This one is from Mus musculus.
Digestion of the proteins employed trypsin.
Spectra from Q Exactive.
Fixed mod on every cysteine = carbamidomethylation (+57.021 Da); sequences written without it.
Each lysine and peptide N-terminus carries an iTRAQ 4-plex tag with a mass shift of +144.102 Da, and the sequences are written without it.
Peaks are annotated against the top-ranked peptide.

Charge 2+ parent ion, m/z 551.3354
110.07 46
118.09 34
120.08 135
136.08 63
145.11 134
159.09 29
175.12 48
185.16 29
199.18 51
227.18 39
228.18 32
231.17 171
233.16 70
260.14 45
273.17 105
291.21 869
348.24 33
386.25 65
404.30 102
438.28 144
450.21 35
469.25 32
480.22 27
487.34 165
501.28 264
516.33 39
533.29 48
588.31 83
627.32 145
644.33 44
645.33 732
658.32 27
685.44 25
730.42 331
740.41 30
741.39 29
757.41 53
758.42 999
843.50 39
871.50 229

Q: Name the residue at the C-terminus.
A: V, that is, valine.

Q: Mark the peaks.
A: 118.09 is y1 | 231.17 is y2 | 273.17 is b1 | 386.25 is b2 | 501.28 is b3 | 588.31 is b4 | 645.33 is b5 | 758.42 is b6 | 871.50 is b7 | 627.32 is b5-H2O | 740.41 is b6-H2O | 741.39 is b6-NH3 | 730.42 is a6 | 843.50 is a7 | 199.18 is int. LL-CO | 227.18 is int. LL | 145.11 is cleaved tag

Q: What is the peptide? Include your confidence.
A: QLDSGLLLV
Assignment confidence: 99%

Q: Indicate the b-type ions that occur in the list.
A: b1, b2, b3, b4, b5, b6 and b7.

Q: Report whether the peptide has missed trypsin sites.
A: None.